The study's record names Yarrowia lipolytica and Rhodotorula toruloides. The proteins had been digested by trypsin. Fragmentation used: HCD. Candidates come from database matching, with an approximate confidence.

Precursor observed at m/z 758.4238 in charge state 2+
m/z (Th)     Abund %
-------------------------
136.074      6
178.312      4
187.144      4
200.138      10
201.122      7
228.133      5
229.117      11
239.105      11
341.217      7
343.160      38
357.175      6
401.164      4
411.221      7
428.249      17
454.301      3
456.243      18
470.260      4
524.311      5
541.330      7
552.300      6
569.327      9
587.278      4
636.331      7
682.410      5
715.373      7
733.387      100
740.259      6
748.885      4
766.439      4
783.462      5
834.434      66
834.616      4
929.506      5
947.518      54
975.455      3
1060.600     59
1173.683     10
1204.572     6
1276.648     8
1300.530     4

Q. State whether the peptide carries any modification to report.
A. No.

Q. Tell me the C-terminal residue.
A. Lysine (K)

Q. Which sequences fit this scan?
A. VENILLTPPQTYK, probability 99%

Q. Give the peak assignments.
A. y3 (411.22), y5 (636.33), y6 (733.39), y7 (834.43), y8 (947.52), y9 (1060.60), y10 (1173.68), b2 (229.12), b3 (343.16), b4 (456.24), b5 (569.33), b6 (682.41), b7 (783.46), y6-H2O (715.37), y8-H2O (929.51), b5-NH3 (552.30), b7-NH3 (766.44), a2 (201.12), a4 (428.25), a5 (541.33), int NI-CO (200.14), int NI (228.13), int NIL (341.22), int ENI (357.18), int NILL (454.30), int ENIL (470.26), int PPQTY (587.28), imm. Y (136.07)

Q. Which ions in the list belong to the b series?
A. b2, b3, b4, b5, b6 and b7.

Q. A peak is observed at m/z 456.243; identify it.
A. For m/z 456.243, the assignment is b4: the first 4 residues (VENI), charge 1+.

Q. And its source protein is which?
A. non-specific serine/threonine protein kinase (RHTO0S_03e06612g, A0A061AU35, Rhodotorula toruloides), residues 196 to 208; number of other genes with the same peptide: 2.